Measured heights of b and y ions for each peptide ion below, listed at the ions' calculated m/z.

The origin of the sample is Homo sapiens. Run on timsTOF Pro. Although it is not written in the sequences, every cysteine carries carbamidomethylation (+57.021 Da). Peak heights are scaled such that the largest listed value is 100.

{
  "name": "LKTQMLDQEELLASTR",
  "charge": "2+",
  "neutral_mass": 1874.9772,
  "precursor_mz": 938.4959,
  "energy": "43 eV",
  "data": {"242.1863": [55, "b2"], "276.1666": [79, "y2"], "343.2340": [37, "b3"], "363.1987": [100, "y3"], "434.2358": [30, "y4"], "471.2926": [40, "b4"], "547.3198": [31, "y5"], "602.3331": [45, "b5"], "660.4039": [58, "y6"], "715.4171": [23, "b6"], "789.4465": [56, "y7"], "830.4440": [48, "b7"], "918.4891": [54, "y8"], "958.5026": [20, "b8"], "1046.5476": [62, "y9"], "1087.5452": [64, "b9"]}
}

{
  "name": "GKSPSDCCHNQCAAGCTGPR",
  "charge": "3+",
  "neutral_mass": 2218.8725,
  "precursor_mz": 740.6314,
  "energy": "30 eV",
  "data": {"273.1557": [94, "b3"], "329.1932": [85, "y3"], "370.2085": [79, "b4"], "572.2675": [40, "b6"], "636.2482": [81, "b11 2+"], "716.2635": [32, "b12 2+"], "718.3301": [42, "y7"], "751.7821": [50, "b13 2+"], "787.3007": [29, "b14 2+"], "789.3672": [15, "y8"], "824.8134": [32, "y14 2+"], "925.8429": [32, "y16 2+"], "946.3506": [44, "b17 2+"], "949.3978": [54, "y9"], "974.3693": [100, "y17 2+"], "974.8613": [61, "b18 2+"], "1017.8853": [79, "y18 2+"]}
}

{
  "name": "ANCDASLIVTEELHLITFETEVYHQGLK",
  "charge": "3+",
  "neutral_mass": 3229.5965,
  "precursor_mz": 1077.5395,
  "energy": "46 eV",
  "data": {"346.1180": [40, "b3"], "445.2769": [54, "y4"], "461.1449": [73, "b4"], "532.1820": [55, "b5"], "582.3358": [18, "y5"], "619.2141": [36, "b6"], "675.8381": [38, "y11 2+"], "726.3619": [22, "y12 2+"], "732.2981": [36, "b7"], "745.3992": [19, "y6"], "782.9039": [34, "y13 2+"], "833.9089": [57, "b15 2+"], "844.4676": [44, "y7"], "845.3822": [17, "b8"], "907.9754": [32, "y15 2+"], "944.4506": [50, "b9"], "973.5101": [35, "y8"], "1029.0387": [32, "y17 2+"], "1045.4983": [19, "b10"], "1074.5579": [23, "y9"], "1079.0303": [100, "b19 2+"], "1093.5601": [18, "y18 2+"], "1144.0839": [40, "y19 2+"], "1174.5409": [17, "b11"], "1193.6180": [30, "y20 2+"], "1250.1602": [47, "y21 2+"], "1306.7021": [48, "y22 2+"], "1350.2181": [48, "y23 2+"], "1350.6688": [16, "y11"], "1385.7367": [20, "y24 2+"], "1443.2502": [8, "y25 2+"], "1451.7166": [8, "y12"], "1523.2655": [36, "y26 2+"]}
}

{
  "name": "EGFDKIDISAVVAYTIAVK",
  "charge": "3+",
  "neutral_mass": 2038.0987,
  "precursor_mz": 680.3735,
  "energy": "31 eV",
  "data": {"215.6548": [7, "y4 2+"], "246.1812": [33, "y2"], "317.2183": [58, "y3"], "347.7103": [51, "y6 2+"], "430.3024": [34, "y4"], "449.1667": [17, "b4"], "459.7320": [40, "b8 2+"], "482.2973": [28, "y9 2+"], "503.2480": [15, "b9 2+"], "531.3501": [38, "y5"], "538.7666": [50, "b10 2+"], "577.2617": [33, "b5"], "588.3008": [31, "b11 2+"], "637.8350": [7, "b12 2+"], "673.3535": [33, "b13 2+"], "690.3457": [10, "b6"], "694.4134": [87, "y6"], "765.4505": [100, "y7"], "805.3727": [7, "b7"], "864.5189": [71, "y8"], "918.4567": [17, "b8"], "963.5873": [18, "y9"], "1005.4888": [31, "b9"], "1034.6245": [7, "y10"], "1076.5259": [43, "b10"], "1175.5942": [18, "b11"], "1274.6627": [8, "b12"]}
}

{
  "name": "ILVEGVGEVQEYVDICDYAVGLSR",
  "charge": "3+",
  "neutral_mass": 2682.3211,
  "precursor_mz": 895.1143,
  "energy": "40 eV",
  "data": {"227.1754": [7, "b2"], "262.1510": [38, "y2"], "375.2350": [7, "y3"], "432.2565": [100, "y4"], "455.2864": [45, "b4"], "512.3079": [80, "b5"], "520.7451": [37, "y9 2+"], "531.3250": [53, "y5"], "577.2872": [33, "y10 2+"], "602.3621": [8, "y6"], "611.3763": [32, "b6"], "634.8006": [9, "y11 2+"], "668.3978": [9, "b7"], "684.3348": [18, "y12 2+"], "765.4254": [19, "y7"], "797.4404": [53, "b8"], "880.4523": [17, "y8"], "894.4171": [39, "y15 2+"], "896.5088": [50, "b9"], "1024.5674": [10, "b10"], "1040.4829": [30, "y9"], "1153.6100": [66, "b11"], "1179.5496": [22, "y21 2+"], "1268.5940": [32, "y11"], "1367.6624": [18, "y12"], "1530.7687": [18, "b14"]}
}

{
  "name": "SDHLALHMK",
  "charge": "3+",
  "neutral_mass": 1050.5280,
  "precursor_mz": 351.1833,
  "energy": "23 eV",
  "data": {"208.1097": [68, "y3 2+"], "278.1533": [12, "y2"], "340.1252": [91, "b3"], "415.2122": [58, "y3"], "453.2092": [46, "b4"], "453.2185": [65, "b8 2+"], "524.2463": [14, "b5"], "528.2963": [100, "y4"], "599.3334": [47, "y5"], "712.4174": [57, "y6"]}
}